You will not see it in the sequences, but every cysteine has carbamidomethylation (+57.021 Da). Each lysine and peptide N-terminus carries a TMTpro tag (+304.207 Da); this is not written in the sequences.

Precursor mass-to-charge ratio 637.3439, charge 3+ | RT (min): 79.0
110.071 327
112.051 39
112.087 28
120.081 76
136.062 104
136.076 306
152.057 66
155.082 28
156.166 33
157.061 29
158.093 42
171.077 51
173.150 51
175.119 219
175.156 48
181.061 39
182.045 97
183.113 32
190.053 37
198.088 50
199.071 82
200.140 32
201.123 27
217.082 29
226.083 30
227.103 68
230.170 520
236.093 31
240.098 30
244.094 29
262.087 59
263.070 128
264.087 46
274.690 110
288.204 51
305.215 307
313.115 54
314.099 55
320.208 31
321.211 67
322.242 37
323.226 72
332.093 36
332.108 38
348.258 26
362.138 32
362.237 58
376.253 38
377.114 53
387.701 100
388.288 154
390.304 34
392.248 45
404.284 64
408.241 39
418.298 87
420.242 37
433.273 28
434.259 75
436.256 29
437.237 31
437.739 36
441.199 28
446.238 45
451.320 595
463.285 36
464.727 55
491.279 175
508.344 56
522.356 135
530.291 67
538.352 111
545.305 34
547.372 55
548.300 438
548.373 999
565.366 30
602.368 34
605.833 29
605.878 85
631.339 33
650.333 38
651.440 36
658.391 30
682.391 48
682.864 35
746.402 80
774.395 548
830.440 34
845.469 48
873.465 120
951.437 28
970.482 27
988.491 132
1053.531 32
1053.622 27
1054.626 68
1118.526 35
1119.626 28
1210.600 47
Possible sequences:
- GEGPEVDM(+15.99)NLPK: 99%
Theoretical neutral mass: 1909.0112 Da; Mass error: -0.7 ppm; Cleavages seen: 8 of 11; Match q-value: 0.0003
Annotation: y1 +K = 451.32; y2 +P = 548.37; y2^2 = 274.69; b1 +G = 362.24; b2 +E = 491.28; b3 +G = 548.30; b5 +PE = 774.40; b6 +V = 873.47; b7 +D = 988.49; b3-H2O = 530.29; b7-H2O = 970.48; a2 = 463.29; a5 = 746.40; a6 = 845.47; precursor-H2O^3 = 631.34; VDM(+15.99) internal = 362.14; DM(+15.99)N internal = 377.11; PEVD internal = 441.20; cleaved tag = 305.22

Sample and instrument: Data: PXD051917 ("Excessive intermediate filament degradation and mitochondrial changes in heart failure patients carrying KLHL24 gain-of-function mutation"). Taxonomy: Homo sapiens. Digestion was done with trypsin. Fragment spectra were generated by HCD and measured on Orbitrap Exploris 480.